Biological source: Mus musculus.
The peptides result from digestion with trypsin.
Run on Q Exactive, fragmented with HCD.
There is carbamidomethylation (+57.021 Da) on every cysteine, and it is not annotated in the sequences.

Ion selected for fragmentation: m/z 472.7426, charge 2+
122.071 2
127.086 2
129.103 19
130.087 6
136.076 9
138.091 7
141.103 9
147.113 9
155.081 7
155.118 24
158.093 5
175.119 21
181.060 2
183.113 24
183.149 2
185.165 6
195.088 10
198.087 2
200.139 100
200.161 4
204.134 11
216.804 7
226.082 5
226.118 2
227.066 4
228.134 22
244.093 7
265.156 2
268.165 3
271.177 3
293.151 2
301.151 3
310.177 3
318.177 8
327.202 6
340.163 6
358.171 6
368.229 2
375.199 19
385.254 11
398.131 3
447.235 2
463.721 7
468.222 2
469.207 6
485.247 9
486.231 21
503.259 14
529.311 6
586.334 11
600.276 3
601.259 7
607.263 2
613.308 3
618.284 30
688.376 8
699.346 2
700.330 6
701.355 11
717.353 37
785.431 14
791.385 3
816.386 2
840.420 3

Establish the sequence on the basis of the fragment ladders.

A precursor at m/z 472.7426 with charge 2+ means a neutral mass of 943.471 Da.

y series | from C-terminus | start H2O + H+ (19.018):
y1 147.113: +128.095 = K
y2 204.134: +57.021 = G
y3 318.177: +114.043 = N
y4 375.199: +57.022 = G
y5 503.259: +128.060 = Q
y6 618.284: +115.025 = D
y7 717.353: +99.069 = V
What is left from the last y ion to MH+: 227.12 = a gap that may be A + R, or L/I + N, or Q + V (this step gives no order)

Start at 1.007 (a proton) and follow the b series from the N-terminus:
b2 228.134: +227.127 = a gap that may be A + R, or L/I + N, or Q + V (this step gives no order)
b3 327.202: +99.068 = V

Partial sequence: {227.127}VDQGNGK.

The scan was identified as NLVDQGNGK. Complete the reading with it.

227.127 = NL (calculated 227.127)
The peptide's calculated mass is 943.472 Da.

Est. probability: 99%
Interpreted peaks:
- y1-H2O, 129.103
- y1-NH3, 130.087
- y1, 147.113
- a2, 200.139
- y2, 204.134
- b2, 228.134
- int. DQ, 244.093
- y3-NH3, 301.151
- b3-NH3, 310.177
- y3, 318.177
- b3, 327.202
- y4-NH3, 358.171
- y4, 375.199
- y5-NH3, 486.231
- y5, 503.259
- y6-H2O, 600.276
- y6-NH3, 601.259
- y6, 618.284
- y7-H2O, 699.346
- y7-NH3, 700.330
- y7, 717.353